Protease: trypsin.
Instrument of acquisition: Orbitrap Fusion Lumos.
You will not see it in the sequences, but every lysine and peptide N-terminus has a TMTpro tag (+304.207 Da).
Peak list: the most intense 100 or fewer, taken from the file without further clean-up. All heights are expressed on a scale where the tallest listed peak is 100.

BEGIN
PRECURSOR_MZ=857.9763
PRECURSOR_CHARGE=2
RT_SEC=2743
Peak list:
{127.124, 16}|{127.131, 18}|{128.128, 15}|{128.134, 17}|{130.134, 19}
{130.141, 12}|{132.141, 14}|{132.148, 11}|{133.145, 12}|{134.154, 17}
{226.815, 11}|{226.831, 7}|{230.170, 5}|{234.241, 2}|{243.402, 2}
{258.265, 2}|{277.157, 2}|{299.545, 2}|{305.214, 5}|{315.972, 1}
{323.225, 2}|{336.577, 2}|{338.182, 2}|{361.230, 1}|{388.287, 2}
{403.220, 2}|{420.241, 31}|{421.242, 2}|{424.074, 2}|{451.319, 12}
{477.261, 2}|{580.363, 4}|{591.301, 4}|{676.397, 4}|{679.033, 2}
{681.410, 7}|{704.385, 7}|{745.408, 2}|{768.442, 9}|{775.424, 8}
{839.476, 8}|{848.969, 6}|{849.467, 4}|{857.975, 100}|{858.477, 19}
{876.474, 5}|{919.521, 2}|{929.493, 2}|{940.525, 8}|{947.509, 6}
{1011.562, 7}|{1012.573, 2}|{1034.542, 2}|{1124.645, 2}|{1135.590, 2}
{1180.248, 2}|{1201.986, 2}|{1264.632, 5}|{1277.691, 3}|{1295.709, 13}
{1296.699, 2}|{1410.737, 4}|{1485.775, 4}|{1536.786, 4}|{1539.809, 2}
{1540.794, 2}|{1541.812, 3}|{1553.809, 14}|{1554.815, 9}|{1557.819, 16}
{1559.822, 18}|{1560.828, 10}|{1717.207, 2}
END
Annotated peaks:
y1 +K	451.319
y2 +E	580.363
y3 +T	681.410
y4 +S	768.442
y5 +A	839.476
y6 +T	940.525
y7 +A	1011.562
y8 +L	1124.645
y10 +GN	1295.709
b1 +N(+0.98)	420.241
b2 +G	477.261
b3 +N	591.301
b4 +L	704.385
b5 +A	775.424
b6 +T	876.474
b7 +A	947.509
b8 +S	1034.542
b9 +T	1135.590
b10 +E	1264.632
y10-H2O	1277.691
b7-H2O	929.493
a4	676.397
a7	919.521
prec-H2O(2+)	848.969
prec(2+)	857.975
tag ion	305.214
reporter	127.124
reporter	127.131
reporter	128.128
reporter	128.134
reporter	130.134
reporter	130.141
reporter	132.141
reporter	132.148
reporter	133.145
reporter	134.154
b1+i	421.242
prec-H2O(2+)+i	849.467
prec(2+)+i	858.477
y7+i	1012.573
Interpretation: N(+0.98)GNLATASTEK
How sure: confident
Modifications: deamidation on N1; Calculated mass: 1713.9394 Da; Share of listed intensity explained: 76%; Backbone bonds with an ion: 10 of 10; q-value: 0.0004; Residues the ladder does not order: none